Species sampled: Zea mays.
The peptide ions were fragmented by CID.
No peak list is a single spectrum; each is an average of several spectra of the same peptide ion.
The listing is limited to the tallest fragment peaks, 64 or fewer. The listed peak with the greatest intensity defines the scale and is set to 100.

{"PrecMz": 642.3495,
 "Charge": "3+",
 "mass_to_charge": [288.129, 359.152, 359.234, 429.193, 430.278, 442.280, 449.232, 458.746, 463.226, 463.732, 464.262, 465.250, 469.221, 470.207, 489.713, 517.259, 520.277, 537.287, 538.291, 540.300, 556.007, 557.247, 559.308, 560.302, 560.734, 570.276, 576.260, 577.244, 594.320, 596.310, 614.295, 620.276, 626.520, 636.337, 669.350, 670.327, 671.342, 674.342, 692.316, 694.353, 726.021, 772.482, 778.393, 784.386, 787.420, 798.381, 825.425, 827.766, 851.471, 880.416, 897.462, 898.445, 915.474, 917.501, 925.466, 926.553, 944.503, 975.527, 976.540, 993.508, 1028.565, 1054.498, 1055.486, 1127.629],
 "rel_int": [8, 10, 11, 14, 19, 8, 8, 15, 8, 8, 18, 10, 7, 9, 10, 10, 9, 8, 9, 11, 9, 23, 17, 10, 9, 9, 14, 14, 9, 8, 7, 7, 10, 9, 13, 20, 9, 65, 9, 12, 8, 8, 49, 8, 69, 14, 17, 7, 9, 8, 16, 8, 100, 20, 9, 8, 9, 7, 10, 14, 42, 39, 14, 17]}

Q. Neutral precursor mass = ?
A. Taking the proton mass 1.00728 off the m/z and then multiplying by 3 gives 1924.027 Da.

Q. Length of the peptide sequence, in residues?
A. The peptide has 18 residues.

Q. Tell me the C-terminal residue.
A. R (arginine).

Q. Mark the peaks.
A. 359.234 (y3 +ALR), 430.278 (y4 +A), 559.308 (y5 +E), 674.342 (y6 +D), 787.420 (y7 +I), 915.474 (y8 +Q), 1028.565 (y9 +I), 1127.629 (y10 +V), 429.193 (b4), 557.247 (b6 +AG), 670.327 (b7 +I), 798.381 (b8 +Q), 897.462 (b9 +V), 898.445 (y8-NH3), 449.232 (y8-H2O++), 880.416 (b9-NH3), 993.508 (b10-NH3), 636.337 (parent-H2O+++), 671.342 (b7 isotope)

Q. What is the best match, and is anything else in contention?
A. DLEAAGIQVIQIDEAALR (prob. 0.99)

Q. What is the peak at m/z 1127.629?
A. The peak at m/z 1127.629 belongs to y10, i.e. the last 10 residues (VIQIDEAALR), charge 1+.